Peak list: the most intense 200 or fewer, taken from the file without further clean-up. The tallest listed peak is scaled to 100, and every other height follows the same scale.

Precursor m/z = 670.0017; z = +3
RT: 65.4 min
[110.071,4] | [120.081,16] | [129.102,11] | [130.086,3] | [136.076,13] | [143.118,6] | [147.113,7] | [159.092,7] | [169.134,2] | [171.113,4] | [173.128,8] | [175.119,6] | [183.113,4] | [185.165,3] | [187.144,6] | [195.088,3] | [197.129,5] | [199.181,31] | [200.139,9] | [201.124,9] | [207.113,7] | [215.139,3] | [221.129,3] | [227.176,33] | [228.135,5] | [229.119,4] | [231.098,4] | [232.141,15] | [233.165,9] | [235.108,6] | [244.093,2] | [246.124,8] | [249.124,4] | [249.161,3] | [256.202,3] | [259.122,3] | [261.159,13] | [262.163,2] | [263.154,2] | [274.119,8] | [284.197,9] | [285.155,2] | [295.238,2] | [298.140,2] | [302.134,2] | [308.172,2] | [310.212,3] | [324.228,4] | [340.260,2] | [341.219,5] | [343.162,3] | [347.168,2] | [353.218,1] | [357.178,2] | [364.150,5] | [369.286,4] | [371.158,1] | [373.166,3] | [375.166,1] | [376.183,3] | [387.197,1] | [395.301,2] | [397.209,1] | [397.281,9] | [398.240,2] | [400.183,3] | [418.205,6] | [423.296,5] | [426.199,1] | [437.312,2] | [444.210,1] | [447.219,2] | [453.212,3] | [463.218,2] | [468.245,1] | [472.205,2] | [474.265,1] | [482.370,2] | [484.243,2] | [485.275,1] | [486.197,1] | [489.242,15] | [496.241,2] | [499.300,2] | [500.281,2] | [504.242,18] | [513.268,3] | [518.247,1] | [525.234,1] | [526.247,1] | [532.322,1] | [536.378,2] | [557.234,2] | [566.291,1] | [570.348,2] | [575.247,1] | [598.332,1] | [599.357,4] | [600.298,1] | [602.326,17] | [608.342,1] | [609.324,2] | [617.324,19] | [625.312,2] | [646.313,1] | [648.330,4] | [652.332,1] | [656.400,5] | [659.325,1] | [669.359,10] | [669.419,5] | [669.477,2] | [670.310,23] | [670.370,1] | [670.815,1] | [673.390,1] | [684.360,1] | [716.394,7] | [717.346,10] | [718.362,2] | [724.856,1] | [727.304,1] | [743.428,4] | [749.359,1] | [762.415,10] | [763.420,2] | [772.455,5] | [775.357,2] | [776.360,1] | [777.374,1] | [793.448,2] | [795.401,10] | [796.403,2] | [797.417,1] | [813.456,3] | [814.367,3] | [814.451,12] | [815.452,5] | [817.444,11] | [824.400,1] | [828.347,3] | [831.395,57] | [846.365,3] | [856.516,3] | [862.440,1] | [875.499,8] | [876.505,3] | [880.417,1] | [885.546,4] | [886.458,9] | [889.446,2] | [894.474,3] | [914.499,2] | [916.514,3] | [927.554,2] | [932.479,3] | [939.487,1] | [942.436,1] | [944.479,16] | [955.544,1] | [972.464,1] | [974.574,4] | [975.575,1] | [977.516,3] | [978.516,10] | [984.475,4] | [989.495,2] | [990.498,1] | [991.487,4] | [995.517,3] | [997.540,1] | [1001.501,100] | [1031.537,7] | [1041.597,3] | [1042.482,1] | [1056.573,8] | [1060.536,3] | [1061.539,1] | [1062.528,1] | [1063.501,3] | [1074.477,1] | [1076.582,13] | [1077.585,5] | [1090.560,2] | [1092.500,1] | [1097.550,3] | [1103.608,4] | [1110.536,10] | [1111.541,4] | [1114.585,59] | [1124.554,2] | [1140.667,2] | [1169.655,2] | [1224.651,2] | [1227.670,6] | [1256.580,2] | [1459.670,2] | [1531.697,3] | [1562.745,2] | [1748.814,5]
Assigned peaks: y1 (147.113); y2 (261.159); y3 (376.183); y4 (447.219); y5 (504.242); y6 (617.324); y7 (716.394); y8 (817.444); y9 (916.514); y10 (1031.537); b2 (274.119); b3 (375.166); b5 (575.247); y1-H2O (129.102); y1-NH3 (130.086); y6-NH3 (600.298); y12-H2O (1227.670); b4-H2O (486.197); b5-H2O (557.234); b8-H2O (846.365); b10-H2O (1074.477); a2 (246.124); a3 (347.168); immonium W (159.092); y2 iso1 (262.163)
Top hit: SWTEASTTLDVTVLGADNK
Match probability: 0.90
PTMs: none | Formula: C86H138N22O33 | Mass error: +1.8 ppm | Matched intensity: 14% | Cleavages seen: 13 of 18 | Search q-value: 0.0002 | Observed mass: 2006.983 Da | Order taken from the database: S1-W2, E4-A5, S6-L9

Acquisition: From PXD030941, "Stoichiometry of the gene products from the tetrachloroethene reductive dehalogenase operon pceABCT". The protease here was trypsin. The instrument was Orbitrap Exploris 480.